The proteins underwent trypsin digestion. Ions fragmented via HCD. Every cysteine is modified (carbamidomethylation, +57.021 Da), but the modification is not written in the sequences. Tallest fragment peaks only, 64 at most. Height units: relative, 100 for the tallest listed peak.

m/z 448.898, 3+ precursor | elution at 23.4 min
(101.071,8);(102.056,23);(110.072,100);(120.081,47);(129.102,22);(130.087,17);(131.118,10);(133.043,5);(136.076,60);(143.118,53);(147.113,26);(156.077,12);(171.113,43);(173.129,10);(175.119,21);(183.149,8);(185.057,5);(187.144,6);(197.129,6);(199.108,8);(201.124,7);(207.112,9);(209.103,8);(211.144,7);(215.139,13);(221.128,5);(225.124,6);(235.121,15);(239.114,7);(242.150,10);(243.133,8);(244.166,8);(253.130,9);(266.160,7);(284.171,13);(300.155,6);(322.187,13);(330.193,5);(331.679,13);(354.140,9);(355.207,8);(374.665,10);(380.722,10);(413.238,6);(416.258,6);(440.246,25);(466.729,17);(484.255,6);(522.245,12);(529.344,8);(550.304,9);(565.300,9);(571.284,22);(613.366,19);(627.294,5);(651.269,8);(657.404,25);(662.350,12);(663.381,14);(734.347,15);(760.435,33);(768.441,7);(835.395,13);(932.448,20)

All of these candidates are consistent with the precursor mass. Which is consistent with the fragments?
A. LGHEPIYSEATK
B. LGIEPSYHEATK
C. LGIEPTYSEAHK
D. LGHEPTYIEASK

Answer C: LGIEPTYSEAHK.

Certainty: very high
Identified fragments:
immonium E	102.056
immonium H	110.072
y1-H2O	129.102
y1-NH3	130.087
immonium Y	136.076
a2	143.118
y1	147.113
b2	171.113
internal PT	199.108
internal AH	209.103
internal IE-CO	215.139
internal IE-H2O	225.124
internal IE	243.133
y2-H2O	266.160
y2	284.171
internal GIE	300.155
y3	355.207
b4	413.238
y8++	466.729
y4	484.255
y9-H2O++	522.245
y5	571.284
y6	734.347
y7	835.395
y8	932.448